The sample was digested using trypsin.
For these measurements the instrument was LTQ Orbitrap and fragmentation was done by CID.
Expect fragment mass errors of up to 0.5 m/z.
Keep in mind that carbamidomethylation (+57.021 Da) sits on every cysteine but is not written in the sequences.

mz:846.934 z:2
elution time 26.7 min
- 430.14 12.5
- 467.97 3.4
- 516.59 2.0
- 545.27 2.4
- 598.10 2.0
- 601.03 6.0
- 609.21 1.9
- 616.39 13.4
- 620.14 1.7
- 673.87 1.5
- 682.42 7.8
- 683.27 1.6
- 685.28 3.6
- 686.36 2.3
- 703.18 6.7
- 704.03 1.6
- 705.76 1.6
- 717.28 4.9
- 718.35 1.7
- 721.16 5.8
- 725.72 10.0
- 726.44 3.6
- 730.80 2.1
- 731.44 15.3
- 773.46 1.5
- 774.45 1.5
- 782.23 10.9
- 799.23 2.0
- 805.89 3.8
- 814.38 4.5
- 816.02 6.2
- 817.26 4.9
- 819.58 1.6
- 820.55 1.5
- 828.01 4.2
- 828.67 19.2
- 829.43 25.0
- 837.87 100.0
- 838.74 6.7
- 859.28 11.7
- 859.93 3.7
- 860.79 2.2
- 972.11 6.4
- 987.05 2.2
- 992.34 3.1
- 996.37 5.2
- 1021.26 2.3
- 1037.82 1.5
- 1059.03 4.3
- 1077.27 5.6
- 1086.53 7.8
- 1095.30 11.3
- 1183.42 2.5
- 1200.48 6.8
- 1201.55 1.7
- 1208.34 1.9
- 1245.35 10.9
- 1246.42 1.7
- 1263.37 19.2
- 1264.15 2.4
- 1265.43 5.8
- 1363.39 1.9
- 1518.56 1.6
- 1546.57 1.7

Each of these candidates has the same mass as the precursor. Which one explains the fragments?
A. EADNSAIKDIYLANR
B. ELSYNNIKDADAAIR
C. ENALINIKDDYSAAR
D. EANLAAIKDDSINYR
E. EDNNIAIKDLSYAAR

The answer is B, ELSYNNIKDADAAIR.

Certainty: 0.99
Assignments: 837.87 (parent-H2O++); 1263.37 (b11+); 731.44 (y7+); 616.39 (y6+); 430.14 (y4+); 859.28 (y8+); 782.23 (y14++); 1245.35 (b11-H2O+); 725.72 (y13++); 1086.53 (y10+); 682.42 (y12++); 1200.48 (y11+); 703.18 (b6-H2O+); 721.16 (b6+); 1077.27 (b9+); 1183.42 (y11-NH3+); 545.27 (y5+); 598.10 (y6-H2O+); 1201.55 (y11+ iso1); 1518.56 (b14+)